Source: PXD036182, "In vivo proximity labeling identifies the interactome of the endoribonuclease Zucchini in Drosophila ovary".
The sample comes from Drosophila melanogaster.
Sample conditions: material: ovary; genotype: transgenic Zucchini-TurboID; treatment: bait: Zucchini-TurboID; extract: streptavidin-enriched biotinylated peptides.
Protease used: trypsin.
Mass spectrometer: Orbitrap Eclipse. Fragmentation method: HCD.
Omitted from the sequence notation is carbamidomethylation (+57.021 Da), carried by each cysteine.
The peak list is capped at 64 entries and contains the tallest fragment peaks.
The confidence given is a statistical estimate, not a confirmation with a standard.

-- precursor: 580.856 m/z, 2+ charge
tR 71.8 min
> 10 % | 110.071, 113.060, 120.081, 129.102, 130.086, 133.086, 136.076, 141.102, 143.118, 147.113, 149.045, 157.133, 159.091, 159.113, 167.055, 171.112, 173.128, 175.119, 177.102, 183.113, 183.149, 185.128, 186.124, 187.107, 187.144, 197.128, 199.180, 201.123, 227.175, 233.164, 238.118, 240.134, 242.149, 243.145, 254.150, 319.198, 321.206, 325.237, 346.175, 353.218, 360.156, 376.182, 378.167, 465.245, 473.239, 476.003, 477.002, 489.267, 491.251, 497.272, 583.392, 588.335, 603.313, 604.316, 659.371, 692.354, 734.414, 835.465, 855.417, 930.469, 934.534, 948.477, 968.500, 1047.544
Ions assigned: 175.119 is y1, 734.414 is y6, 835.465 is y7, 934.534 is y8, 227.175 is b2, 199.180 is a2, 120.081 is F immonium
Suggested sequence: ILVTELLFGR [good]
Mods: none
Elemental formula: C55H93N13O14
Theoretical neutral mass: 1159.6965 Da
Taxon: Drosophila melanogaster
Precursor neutral mass: 1159.697 Da
Residues whose order the peaks leave open: E5-G9